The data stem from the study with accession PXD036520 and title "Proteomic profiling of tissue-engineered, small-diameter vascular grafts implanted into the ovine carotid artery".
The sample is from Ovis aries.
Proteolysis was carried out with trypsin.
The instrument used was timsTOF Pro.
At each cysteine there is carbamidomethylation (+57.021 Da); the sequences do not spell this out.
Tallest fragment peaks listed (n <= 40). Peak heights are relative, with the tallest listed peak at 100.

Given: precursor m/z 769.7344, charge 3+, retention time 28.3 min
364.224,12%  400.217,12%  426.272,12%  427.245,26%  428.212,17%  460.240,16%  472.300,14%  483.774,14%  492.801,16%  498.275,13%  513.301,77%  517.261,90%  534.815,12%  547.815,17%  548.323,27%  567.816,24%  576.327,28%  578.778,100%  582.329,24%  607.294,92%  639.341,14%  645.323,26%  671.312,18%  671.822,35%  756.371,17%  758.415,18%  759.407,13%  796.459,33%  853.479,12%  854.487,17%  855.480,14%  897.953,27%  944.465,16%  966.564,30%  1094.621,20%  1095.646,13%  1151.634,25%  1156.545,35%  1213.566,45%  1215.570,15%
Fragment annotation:
- 400.217: int(KGDV)
- 427.245: b(9)++
- 428.212: y(8)-H2O++
- 460.240: y(4)
- 513.301: b(5)
- 517.261: y(5)
- 547.815: b(11)++
- 567.816: b(12)-NH3++
- 576.327: b(12)++
- 578.778: y(11)++
- 582.329: int(PSVGLQ)
- 607.294: y(12)++
- 645.323: y(6)
- 671.312: y(13)++
- 756.371: y(15)++
- 758.415: y(7)
- 796.459: b(8)
- 853.479: b(9)
- 897.953: y(18)++
- 944.465: y(9)
- 966.564: b(10)
- 1094.621: b(11)
- 1151.634: b(12)
- 1156.545: y(11)
- 1213.566: y(12)
Proposed peptide: IKGDVPSVGLQGPDADLQGPESK
Estimated probability: 0.99
Theoretical neutral mass: 2306.1754 Da
Matched intensity: 78%
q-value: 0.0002
Source protein: PDZ domain-containing protein (JEQ12_011133, A0A835ZU67)
Taxon: Ovis aries
Stretches of unproven order: I1-V5, P6-V8, P13-D14, A15-D16, P20-K23